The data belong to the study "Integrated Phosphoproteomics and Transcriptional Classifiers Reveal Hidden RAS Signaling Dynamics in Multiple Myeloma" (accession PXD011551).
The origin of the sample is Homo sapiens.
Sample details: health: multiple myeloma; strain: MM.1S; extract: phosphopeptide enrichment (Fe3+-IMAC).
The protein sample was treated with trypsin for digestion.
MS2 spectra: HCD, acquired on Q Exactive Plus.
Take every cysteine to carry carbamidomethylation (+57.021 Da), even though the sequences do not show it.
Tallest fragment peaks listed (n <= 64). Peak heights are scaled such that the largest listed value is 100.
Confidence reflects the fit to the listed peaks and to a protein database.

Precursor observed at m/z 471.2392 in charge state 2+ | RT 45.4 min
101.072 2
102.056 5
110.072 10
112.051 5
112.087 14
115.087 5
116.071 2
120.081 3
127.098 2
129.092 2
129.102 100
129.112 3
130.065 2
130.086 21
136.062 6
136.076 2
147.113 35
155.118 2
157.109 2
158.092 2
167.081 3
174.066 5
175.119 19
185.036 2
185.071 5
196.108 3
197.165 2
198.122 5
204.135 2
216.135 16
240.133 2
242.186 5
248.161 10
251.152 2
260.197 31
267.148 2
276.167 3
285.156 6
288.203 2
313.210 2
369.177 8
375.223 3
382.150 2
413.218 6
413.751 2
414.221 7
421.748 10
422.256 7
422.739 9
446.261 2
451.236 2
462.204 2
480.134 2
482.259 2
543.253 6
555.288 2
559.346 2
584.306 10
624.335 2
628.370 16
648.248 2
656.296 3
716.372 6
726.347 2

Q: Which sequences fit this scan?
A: SKS[Phospho]LADIK
Reliability: 99%

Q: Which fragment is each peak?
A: y1-H2O+ (129.10) | y1+ (147.11) | y2+ (260.20) | y1-NH3+ (130.09) | b2+ (216.14) | y6-H3PO4+ (628.37) | b6-H3PO4+ (584.31) | b3-H3PO4+ (285.16) | y2-H2O+ (242.19) | b2-H2O+ (198.12) | y3+ (375.22) | y5+ (559.35) | y4+ (446.26) | y6+ (726.35)

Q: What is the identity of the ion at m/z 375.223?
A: m/z 375.223: y3+, the last 3 residues (DIK), charge 1+.